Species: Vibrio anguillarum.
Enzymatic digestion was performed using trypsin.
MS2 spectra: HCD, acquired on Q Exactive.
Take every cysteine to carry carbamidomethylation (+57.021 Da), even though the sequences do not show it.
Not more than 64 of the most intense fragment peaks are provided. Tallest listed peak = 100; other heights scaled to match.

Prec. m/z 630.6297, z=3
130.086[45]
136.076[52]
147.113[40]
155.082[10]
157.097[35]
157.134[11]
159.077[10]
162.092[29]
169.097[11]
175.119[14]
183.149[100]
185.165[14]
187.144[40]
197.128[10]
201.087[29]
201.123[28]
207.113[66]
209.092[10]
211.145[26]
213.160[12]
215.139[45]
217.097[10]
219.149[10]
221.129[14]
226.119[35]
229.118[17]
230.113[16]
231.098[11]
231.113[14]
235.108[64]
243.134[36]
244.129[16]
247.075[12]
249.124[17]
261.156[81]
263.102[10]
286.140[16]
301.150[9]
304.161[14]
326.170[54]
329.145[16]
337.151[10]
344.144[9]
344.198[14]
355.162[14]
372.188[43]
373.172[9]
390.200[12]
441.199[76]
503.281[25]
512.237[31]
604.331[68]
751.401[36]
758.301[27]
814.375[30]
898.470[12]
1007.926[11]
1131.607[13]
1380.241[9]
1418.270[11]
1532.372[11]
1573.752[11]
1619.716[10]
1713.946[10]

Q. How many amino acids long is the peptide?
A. 16 amino acid residues.

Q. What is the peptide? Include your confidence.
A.
1) FSPIDDAMDFFTLENK, 99%

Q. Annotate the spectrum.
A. 130.086 -> y1-NH3; 147.113 -> y1; 207.113 -> a2; 217.097 -> b2-H2O; 235.108 -> b2; 244.129 -> y2-NH3; 261.156 -> y2; 304.161 -> a3; 326.170 -> int. PID; 344.144 -> int. IDD; 372.188 -> y3-H2O; 373.172 -> y3-NH3; 390.200 -> y3; 441.199 -> int. PIDD; 503.281 -> y4; 512.237 -> int. PIDDA; 604.331 -> y5; 751.401 -> y6; 898.470 -> y7